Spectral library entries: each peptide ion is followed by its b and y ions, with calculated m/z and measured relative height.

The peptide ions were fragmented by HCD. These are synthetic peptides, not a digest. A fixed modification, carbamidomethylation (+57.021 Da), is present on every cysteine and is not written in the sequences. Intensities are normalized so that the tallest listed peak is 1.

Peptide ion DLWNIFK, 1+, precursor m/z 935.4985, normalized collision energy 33
"147.113","0.07" = y1|"229.118","0.11" = b2|"294.181","0.32" = y2|"407.265","0.26" = y3|"415.198","0.63" = b3|"521.308","0.28" = y4|"529.241","1.00" = b4|"642.325","0.43" = b5
"707.388","0.14" = y5|"820.472","0.07" = y6

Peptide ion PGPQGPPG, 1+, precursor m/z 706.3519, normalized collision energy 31
"155.081","0.16" = b2|"252.134","0.24" = b3|"270.145","1.00" = y3|"327.166","0.25" = y4|"380.193","0.70" = b4|"437.214","0.50" = b5|"534.267","0.34" = b6|"552.278","0.90" = y6
"609.299","0.29" = y7

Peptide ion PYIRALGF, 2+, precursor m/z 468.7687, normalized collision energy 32
"166.086","0.22" = y1|"223.108","0.12" = y2|"261.123","0.13" = b2|"265.658","0.03" = b4^2|"301.176","0.02" = b5^2|"357.719","0.04" = b6^2|"530.309","0.04" = b4|"563.330","0.11" = y5
"601.346","0.09" = b5|"676.414","0.68" = y6|"714.430","0.09" = b6|"771.451","0.14" = b7|"839.477","1.00" = y7

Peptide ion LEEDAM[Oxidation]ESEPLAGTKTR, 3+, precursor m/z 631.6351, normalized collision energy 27
"175.119","0.01" = y1|"243.134","0.50" = b2|"276.167","0.02" = y2|"281.669","0.02" = y5^2|"317.188","0.04" = y6^2|"372.177","0.07" = b3|"404.262","0.02" = y3|"422.256","0.29" = y8^2
"486.777","0.03" = y9^2|"487.203","0.05" = b4|"505.309","0.02" = y4|"530.293","0.13" = y10^2|"558.241","0.03" = b5|"562.331","0.14" = y5|"594.815","0.19" = y11^2|"633.368","0.16" = y6
"668.332","0.25" = y12^2|"703.851","0.24" = y13^2|"705.276","0.03" = b6|"746.452","0.04" = y7|"761.364","0.33" = y14^2|"825.886","1.00" = y15^2|"834.319","0.03" = b7|"843.505","0.30" = y8
"890.407","0.26" = y16^2|"921.351","0.01" = b8|"972.547","0.04" = y9|"1050.393","0.04" = b9|"1059.579","0.05" = y10|"1188.622","0.03" = y11

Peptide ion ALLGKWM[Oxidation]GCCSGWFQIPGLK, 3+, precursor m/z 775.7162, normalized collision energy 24
"147.113","0.18" = y1|"185.128","0.30" = b2|"260.197","0.07" = y2|"298.213","0.10" = b3|"317.218","0.05" = y3|"355.234","0.04" = b4|"401.745","0.04" = y7^2|"414.271","1.00" = y4
"483.329","0.04" = b5|"494.784","0.06" = y8^2|"517.252","0.05" = b9^2|"527.355","0.15" = y5|"597.267","0.03" = b10^2|"646.826","0.05" = y11^2|"655.414","0.22" = y6|"669.294","0.04" = b12^2
"669.408","0.03" = b6|"726.842","0.02" = y12^2|"755.352","0.02" = y13^2|"762.333","0.13" = b13^2|"802.482","0.57" = y7|"816.444","0.13" = b7|"835.867","0.05" = b14^2|"899.897","0.14" = b15^2
"921.910","0.04" = y15^2|"956.439","0.14" = b16^2|"985.957","0.05" = y16^2|"988.561","0.24" = y8|"1014.468","0.37" = y17^2|"1033.496","0.14" = b9|"1045.583","0.23" = y9|"1071.010","0.53" = y18^2
"1127.552","0.02" = y19^2|"1132.615","0.14" = y10|"1193.526","0.03" = b10|"1280.558","0.02" = b11|"1292.646","0.07" = y11|"1337.580","0.04" = b12|"1523.659","0.02" = b13

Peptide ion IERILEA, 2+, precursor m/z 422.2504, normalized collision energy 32
"219.098","0.07" = y2|"243.134","0.18" = b2|"256.663","0.11" = b4^2|"313.205","0.03" = b5^2|"399.235","0.69" = b3|"512.319","0.78" = b4|"601.367","0.40" = y5|"625.403","0.83" = b5
"730.409","1.00" = y6|"754.446","0.46" = b6

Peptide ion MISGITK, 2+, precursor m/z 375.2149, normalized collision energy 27
"147.113","0.06" = y1|"245.132","0.09" = b2|"248.160","0.32" = y2|"361.245","0.03" = y3|"418.266","0.07" = y4|"505.298","1.00" = y5|"618.382","0.39" = y6

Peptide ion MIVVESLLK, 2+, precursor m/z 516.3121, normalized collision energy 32
"147.113","0.04" = y1|"245.132","0.39" = b2|"260.197","0.07" = y2|"344.200","0.06" = b3|"373.281","0.04" = y3|"460.313","0.11" = y4|"589.356","0.18" = y5|"688.424","0.39" = y6
"787.492","1.00" = y7|"900.576","0.13" = y8

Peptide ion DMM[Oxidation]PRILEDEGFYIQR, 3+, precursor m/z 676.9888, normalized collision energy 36
"175.119","0.42" = y1|"247.075","0.08" = b2|"303.178","0.28" = y2|"394.110","0.08" = b3|"416.262","0.55" = y3|"579.325","1.00" = y4|"726.393","0.35" = y5|"760.348","0.08" = b6
"783.415","0.74" = y6|"818.428","0.67" = y13^2|"873.432","0.05" = b7|"891.946","0.15" = y14^2|"912.457","0.39" = y7|"1002.475","0.07" = b8|"1027.484","0.19" = y8|"1117.502","0.18" = b9
"1156.527","0.06" = y9|"1303.566","0.17" = b11

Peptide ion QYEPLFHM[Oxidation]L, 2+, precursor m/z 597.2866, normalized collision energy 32
"132.102","0.01" = y1|"279.137","0.28" = y2|"292.129","0.19" = b2|"338.678","0.01" = y5^2|"387.204","0.51" = y6^2|"416.196","0.58" = y3|"421.172","0.22" = b3|"531.739","0.09" = b8^2
"563.265","0.45" = y4|"676.349","0.20" = y5|"773.401","1.00" = y6|"902.444","0.09" = y7|"1065.507","0.03" = y8

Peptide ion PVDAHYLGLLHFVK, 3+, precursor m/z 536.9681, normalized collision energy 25
"147.113","0.10" = y1|"197.128","0.16" = b2|"246.181","0.06" = y2|"260.629","0.12" = b5^2|"265.658","0.03" = y4^2|"312.155","0.05" = b3|"322.200","0.03" = y5^2|"342.161","0.46" = b6^2
"378.742","0.02" = y6^2|"383.193","0.04" = b4|"393.250","0.07" = y3|"398.703","0.25" = b7^2|"427.214","0.08" = b8^2|"463.795","0.03" = y8^2|"483.756","0.09" = b9^2|"520.251","0.24" = b5
"530.309","0.14" = y4|"540.298","0.04" = b10^2|"545.326","0.15" = y9^2|"608.827","0.19" = b11^2|"613.856","0.11" = y10^2|"643.393","0.12" = y5|"649.374","0.15" = y11^2|"682.362","0.17" = b12^2
"683.315","0.10" = b6|"706.888","1.00" = y12^2|"731.896","0.15" = b13^2|"756.422","0.51" = y13^2|"796.399","0.01" = b7|"813.498","0.51" = y7|"853.420","0.05" = b8|"926.582","0.25" = y8
"966.504","0.06" = b9|"1079.588","0.04" = b10|"1089.646","0.08" = y9

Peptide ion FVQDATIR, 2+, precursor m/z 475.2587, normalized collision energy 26
"175.119","0.05" = y1|"247.144","0.18" = b2|"288.203","0.03" = y2|"352.190","0.07" = y6^2|"375.203","0.03" = b3|"389.251","0.05" = y3|"401.725","0.03" = y7^2|"460.288","0.13" = y4
"575.315","0.32" = y5|"703.373","1.00" = y6|"802.442","0.08" = y7

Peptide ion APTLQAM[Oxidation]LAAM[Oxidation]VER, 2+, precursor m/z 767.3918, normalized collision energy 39
"169.097","0.70" = b2|"175.119","0.54" = y1|"270.145","1.00" = b3|"304.162","0.12" = y2|"383.229","0.20" = b4|"403.230","0.13" = y3|"511.287","0.16" = b5|"550.265","0.05" = y4
"582.325","0.05" = b6|"621.302","0.16" = y5|"692.340","0.20" = y6|"729.360","0.02" = b7|"805.424","0.14" = y7|"842.444","0.02" = b8|"913.481","0.02" = b9|"952.459","0.05" = y8
"1151.555","0.05" = y10|"1264.639","0.01" = y11